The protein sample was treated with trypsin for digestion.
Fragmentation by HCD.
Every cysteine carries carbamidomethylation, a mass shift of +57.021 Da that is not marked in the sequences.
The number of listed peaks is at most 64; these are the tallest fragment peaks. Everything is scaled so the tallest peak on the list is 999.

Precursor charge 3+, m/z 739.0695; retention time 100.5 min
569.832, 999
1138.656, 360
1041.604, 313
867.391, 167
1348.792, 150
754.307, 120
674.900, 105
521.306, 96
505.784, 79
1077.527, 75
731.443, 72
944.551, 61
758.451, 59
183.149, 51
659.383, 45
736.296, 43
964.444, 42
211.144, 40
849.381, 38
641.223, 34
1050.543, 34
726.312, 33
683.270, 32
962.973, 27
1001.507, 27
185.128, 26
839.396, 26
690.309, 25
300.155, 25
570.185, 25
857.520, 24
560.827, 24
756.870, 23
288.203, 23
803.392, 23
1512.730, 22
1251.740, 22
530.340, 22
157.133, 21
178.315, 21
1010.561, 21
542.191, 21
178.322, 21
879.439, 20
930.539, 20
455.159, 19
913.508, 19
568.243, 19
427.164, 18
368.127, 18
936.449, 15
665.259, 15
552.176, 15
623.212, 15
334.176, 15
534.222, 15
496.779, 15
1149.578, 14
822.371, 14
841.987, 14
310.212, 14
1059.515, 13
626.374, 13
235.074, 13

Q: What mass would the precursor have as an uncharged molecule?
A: Mass (neutral) 2214.187 Da, computed as (m/z − 1.00728) × 3.

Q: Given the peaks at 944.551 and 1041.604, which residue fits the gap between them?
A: Here the gap is 97.053, a match for proline (P) with its residue mass of 97.053.

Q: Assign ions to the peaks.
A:
y10 2+ 569.832
y10 1138.656
y9 1041.604
b8 867.391
y12 1348.792
b7 754.307
y12 2+ 674.900
y9 2+ 521.306
b10 1077.527
y13 2+ 731.443
y8 944.551
y6 758.451
int(IP-CO) 183.149
y5 659.383
b7-H2O 736.296
b9 964.444
int(IP) 211.144
b8-H2O 849.381
a7 726.312
b2 185.128
a8 839.396
b7-CH4SO 690.309
b3 300.155
y7 857.520
y10-H2O 2+ 560.827
b8-CH4SO 803.392
y11 1251.740
y4 530.340
a2 157.133
int(SM[Oxidation]GY) 455.159
int(M[Oxidation]GY) 368.127
a9 936.449
int(GYI) 334.176
b5 534.222
b10-H2O 1059.515
y11 2+ 626.374
int(SM[Oxidation]) 235.074

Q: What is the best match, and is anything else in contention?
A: IADSM[Oxidation]GYIPLPPSVVEQVRK
ID confidence: probable

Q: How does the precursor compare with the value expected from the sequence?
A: The theoretical m/z is 739.0646, which gives an error of +6.7 ppm.

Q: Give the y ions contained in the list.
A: y4, y5, y6, y7, y8, y9, y10, y11, y12 and y13.

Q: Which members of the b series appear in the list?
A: b2, b3, b5, b7, b8, b9 and b10.